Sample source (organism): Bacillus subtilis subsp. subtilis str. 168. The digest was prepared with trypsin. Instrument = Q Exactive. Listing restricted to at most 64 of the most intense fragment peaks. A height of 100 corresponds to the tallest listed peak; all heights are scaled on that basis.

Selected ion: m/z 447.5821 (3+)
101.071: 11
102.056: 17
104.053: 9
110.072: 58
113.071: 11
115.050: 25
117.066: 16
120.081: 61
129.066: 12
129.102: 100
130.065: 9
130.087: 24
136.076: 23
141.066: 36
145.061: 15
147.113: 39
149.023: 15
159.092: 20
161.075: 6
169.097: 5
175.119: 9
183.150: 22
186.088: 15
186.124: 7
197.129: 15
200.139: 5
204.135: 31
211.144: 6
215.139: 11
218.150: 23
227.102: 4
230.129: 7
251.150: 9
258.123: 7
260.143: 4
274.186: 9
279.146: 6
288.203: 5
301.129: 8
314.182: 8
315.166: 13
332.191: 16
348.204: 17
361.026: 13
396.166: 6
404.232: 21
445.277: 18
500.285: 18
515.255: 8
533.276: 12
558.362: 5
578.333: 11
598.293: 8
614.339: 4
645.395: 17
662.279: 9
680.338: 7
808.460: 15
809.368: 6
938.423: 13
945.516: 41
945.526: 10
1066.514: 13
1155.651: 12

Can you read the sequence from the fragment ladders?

The precursor ion (m/z 447.5821, charge 3+) has a neutral mass of 1339.724 Da.

y ladder (C-terminus first), start = water + proton (19.018):
y1 147.113: +128.095 = K
y2 204.135: +57.022 = G
y3 332.191: +128.056 = Q
y4 445.277: +113.086 = L/I
y5 558.362: +113.085 = L/I
y6 645.395: +87.033 = S
y7 808.460: +163.065 = Y
y8 945.516: +137.056 = H
y10 1155.651: +210.135 = maybe L/I + P; order not shown
Beyond the last y ion, up to the whole peptide (MH+): 185.08 = maybe A + N, or G + Q; order not shown

From the N-terminus, the b series, with one proton (1.007) as its origin:
b 115.050: +114.043 = perhaps N, or G + G
b 186.088: +71.038 = A

Combined: {114.043}A{210.135}HYSLLQGK. These steps give only the mass of each gap. Read L as L or I.

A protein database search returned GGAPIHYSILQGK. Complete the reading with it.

114.043 Da is GG, whose residues add up to 114.043.
210.135 Da is PI, whose residues add up to 210.137.
Its calculated mass is 1339.725 Da, and the precursor gives 1339.724.

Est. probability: 0.99
Assigned peaks: 101.071 imm Q | 110.072 imm H | 115.050 b2 | 129.102 y1-H2O | 130.087 y1-NH3 | 136.076 imm Y | 147.113 y1 | 186.088 b3 | 186.124 y2-H2O | 204.135 y2 | 314.182 y3-H2O | 315.166 y3-NH3 | 332.191 y3 | 348.204 internal-PIH | 445.277 y4 | 558.362 y5 | 578.333 y10^2+ | 645.395 y6 | 808.460 y7 | 945.516 y8 | 1155.651 y10